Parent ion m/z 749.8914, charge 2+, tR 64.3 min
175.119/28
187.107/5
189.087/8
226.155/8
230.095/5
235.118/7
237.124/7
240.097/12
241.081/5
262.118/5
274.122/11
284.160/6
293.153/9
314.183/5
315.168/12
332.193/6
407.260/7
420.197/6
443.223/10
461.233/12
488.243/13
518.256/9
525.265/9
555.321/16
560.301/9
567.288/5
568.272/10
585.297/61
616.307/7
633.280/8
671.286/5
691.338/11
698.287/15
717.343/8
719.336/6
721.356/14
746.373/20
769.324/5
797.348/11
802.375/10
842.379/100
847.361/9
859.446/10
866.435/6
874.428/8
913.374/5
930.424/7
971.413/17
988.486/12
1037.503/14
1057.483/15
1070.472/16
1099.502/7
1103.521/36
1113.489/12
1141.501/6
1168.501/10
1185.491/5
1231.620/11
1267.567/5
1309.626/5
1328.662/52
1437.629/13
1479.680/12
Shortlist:
- GIPKDEIIDEVDR 99%
Mass error: +0.5 ppm
From protein: ABC transporter domain-containing protein (g.20062, A0A1B6F927)
Protein positions: 1411-1423
Measured neutral mass: 1497.768 Da
Residues whose order the peaks leave open: G1-I2, E10-D12
Fragment ions:
175.119,y1
518.256,y4
616.307,y10²⁺
633.280,y5
746.373,y6
859.446,y7
988.486,y8
1103.521,y9
1231.620,y10
1328.662,y11
Probable second peptide in the scan: IC[+57.0215]VPHNAYDAC[+57.0215]QQMVEQGK (3+), giving b2 274.122, y3 332.193, y4 461.233, y5 560.301, y6 691.338, b9 1070.472, b10 1141.501

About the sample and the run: Spermatostyles microdissected from seminal vesicles, sperm removed, solubilised in Laemmli buffer, separated by SDS-PAGE into 4 slices, in-gel trypsin digestion; nanoLC C18 90 min gradient on Orbitrap Fusion Lumos, data-dependent top-20 CID MS/MS. Protease: trypsin. These spectra were measured on Orbitrap Fusion Lumos.